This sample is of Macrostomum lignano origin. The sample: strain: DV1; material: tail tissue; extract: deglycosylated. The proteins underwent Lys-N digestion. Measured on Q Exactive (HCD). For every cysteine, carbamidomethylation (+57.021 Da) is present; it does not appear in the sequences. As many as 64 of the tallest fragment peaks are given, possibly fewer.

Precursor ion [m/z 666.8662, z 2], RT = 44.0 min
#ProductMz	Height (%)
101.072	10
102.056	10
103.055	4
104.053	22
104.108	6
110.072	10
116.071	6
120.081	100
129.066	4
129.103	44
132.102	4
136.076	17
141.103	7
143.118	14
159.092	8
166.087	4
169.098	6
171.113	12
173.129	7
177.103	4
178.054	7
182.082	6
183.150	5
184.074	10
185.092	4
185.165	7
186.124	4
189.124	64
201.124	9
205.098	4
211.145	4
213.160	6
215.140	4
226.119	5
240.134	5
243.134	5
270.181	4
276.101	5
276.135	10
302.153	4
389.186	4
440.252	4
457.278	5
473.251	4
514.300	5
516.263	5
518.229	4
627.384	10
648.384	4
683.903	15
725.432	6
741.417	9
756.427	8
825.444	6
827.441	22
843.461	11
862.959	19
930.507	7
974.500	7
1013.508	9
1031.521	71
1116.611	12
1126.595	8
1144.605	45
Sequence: KSLQGLESMGLVA (99%)
Modified residues: none; Calculated monoisotopic mass: 1331.7119 Da; Precursor error: +4.5 ppm; Bonds covered: 8 of 12; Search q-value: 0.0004
Annotated peaks:
m/z 189.124: y2
m/z 457.278: b4
m/z 514.300: b5
m/z 627.384: b6
m/z 756.427: b7
m/z 843.461: b8
m/z 974.500: b9
m/z 1031.521: b10
m/z 516.263: b10++
m/z 1144.605: b11
m/z 171.113: y2-H2O
m/z 440.252: b4-NH3
m/z 825.444: b8-H2O
m/z 1013.508: b10-H2O
m/z 1126.595: b11-H2O
m/z 1116.611: a11
m/z 270.181: internal GLV
m/z 276.101: internal SMG
m/z 302.153: internal MGL
m/z 389.186: internal SMGL
m/z 101.072: immonium Q
m/z 102.056: immonium E
m/z 104.053: immonium M